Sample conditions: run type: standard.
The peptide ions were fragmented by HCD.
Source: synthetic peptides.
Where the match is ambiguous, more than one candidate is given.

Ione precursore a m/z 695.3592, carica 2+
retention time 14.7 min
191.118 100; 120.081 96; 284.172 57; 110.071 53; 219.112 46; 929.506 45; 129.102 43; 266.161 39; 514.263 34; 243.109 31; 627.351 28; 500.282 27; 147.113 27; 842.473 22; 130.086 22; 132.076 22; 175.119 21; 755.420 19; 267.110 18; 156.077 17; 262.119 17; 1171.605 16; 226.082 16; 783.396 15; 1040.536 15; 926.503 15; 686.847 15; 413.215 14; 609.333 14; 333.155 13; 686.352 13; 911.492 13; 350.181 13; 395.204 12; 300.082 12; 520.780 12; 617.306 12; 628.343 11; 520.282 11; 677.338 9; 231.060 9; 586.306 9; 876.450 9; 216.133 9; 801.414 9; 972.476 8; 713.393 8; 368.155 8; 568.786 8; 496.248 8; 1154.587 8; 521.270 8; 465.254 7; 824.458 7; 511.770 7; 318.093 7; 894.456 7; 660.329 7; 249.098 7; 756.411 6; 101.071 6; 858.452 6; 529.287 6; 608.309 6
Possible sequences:
#1 AFNQSSKLTEHK, 99%
Modified residues: none
Chemical formula: C60H96N18O20
Calculated monoisotopic mass: 1388.7048 Da
Precursor mass error: -0.7 ppm
Matched intensity: 75%
Bonds covered: 9 of 11
Peak identities: {"101.07": "Q immonium", "110.07": "H immonium", "120.08": "F immonium", "129.10": "y1-H2O", "130.09": "y1-NH3", "147.11": "y1", "191.12": "a2", "216.13": "internal-SK", "219.11": "b2", "243.11": "internal-NQ", "249.10": "internal-EH-H2O", "262.12": "internal-FN", "266.16": "y2-H2O", "267.11": "internal-EH", "284.17": "y2", "333.16": "b3", "368.16": "internal-TEH", "395.20": "y3-H2O", "413.22": "y3", "465.25": "y8++", "496.25": "y4-H2O", "514.26": "y4", "520.28": "y9-H2O++", "520.78": "y9-H2O++ 13C", "529.29": "y9++", "586.31": "y10++", "609.33": "y5-H2O", "627.35": "y5", "686.35": "parent-H2O++", "686.85": "parent-NH3++", "824.46": "y7-H2O", "842.47": "y7", "858.45": "b8-H2O", "876.45": "b8", "911.49": "y8-H2O", "929.51": "y8", "1040.54": "y9-NH3", "1154.59": "y10-NH3", "1171.61": "y10"}